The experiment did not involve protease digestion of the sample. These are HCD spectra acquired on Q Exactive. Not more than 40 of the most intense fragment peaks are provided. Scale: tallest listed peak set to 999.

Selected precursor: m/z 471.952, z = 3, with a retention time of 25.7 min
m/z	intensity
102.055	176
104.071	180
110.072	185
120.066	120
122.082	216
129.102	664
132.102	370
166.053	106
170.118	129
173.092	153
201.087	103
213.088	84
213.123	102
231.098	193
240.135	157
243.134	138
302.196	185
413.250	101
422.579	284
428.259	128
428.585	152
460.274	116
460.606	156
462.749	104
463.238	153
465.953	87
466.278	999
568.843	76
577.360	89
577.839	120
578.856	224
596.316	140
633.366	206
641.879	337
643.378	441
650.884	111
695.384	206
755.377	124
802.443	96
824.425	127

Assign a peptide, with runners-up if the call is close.
1. KEKLIKRQEEL (0.99)

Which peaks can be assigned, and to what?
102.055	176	imm E
104.071	180	?
110.072	185	?
120.066	120	?
122.082	216	?
129.102	664	?
132.102	370	y1+
166.053	106	?
170.118	129	?
173.092	153	?
201.087	103	?
213.088	84	?
213.123	102	?
231.098	193	?
240.135	157	b2-H2O+
243.134	138	y2-H2O+
302.196	185	?
413.250	101	?
422.579	284	?
428.259	128	?
428.585	152	?
460.274	116	?
460.606	156	?
462.749	104	?
463.238	153	?
465.953	87	parent-H2O+++
466.278	999	parent-NH3+++
568.843	76	b9-NH3++
577.360	89	b9++
577.839	120	?
578.856	224	y9++
596.316	140	?
633.366	206	b10-NH3++
641.879	337	b10++
643.378	441	y10++
650.884	111	?
695.384	206	?
755.377	124	?
802.443	96	y6+
824.425	127	?